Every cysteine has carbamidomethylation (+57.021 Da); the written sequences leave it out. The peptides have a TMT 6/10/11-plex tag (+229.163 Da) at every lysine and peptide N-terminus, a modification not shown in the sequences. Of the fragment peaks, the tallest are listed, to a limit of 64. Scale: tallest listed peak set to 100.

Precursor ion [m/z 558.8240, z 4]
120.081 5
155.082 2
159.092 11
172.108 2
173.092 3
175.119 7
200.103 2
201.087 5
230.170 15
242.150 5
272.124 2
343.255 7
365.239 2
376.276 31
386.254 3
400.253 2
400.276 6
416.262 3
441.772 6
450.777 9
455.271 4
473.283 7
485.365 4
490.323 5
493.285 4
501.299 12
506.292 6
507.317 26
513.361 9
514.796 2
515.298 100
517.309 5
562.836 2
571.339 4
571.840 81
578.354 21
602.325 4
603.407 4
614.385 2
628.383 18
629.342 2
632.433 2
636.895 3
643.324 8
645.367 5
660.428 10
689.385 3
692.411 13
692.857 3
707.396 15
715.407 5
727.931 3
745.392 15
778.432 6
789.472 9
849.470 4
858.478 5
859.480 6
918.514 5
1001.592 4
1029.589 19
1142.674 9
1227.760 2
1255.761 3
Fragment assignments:
* 376.276 = y1 +K
* 507.317 = y2 +M
* 578.354 = y3 +A
* 707.396 = y4 +E
* 778.432 = y5 +A
* 849.470 = y6 +A
* 400.253 = b6^2
* 450.777 = b7^2 +T
* 1029.589 = b8 +E
* 515.298 = b8^2
* 1142.674 = b9 +L
* 571.840 = b9^2
* 1255.761 = b10 +I
* 628.383 = b10^2
* 692.411 = b11^2 +Q
* 727.931 = b12^2 +A
* 689.385 = y4-18
* 441.772 = b7-18^2
* 506.292 = b8-18^2
* 562.836 = b9-18^2
* 1001.592 = a8
* 1227.760 = a10
* 172.108 = int(QA-28)
* 173.092 = int(AE-28)
* 200.103 = int(QA)
* 201.087 = int(AE)
* 242.150 = int(IQ)
* 272.124 = int(AAE)
* 230.170 = cleaved tag
Top candidate: RVAGSVTELIQAAEAMK
Certainty: confident
Elemental formula: C91[13C]8H172N24[15N]2O29S; Mass error: -2.0 ppm; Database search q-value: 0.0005; Protein: Talin-1 (TLN1, Q9Y490)

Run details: The sample material stems from Homo sapiens. Conditions of this sample: material: lung tissue; clinical group: never-smoker lung adenocarcinoma without EGFR or ALK alteration; extract: tryptic peptides, high-pH reversed-phase fraction, global proteome; fraction: 12. The peptides come from proteins digested with trypsin. Acquired on Q Exactive with HCD.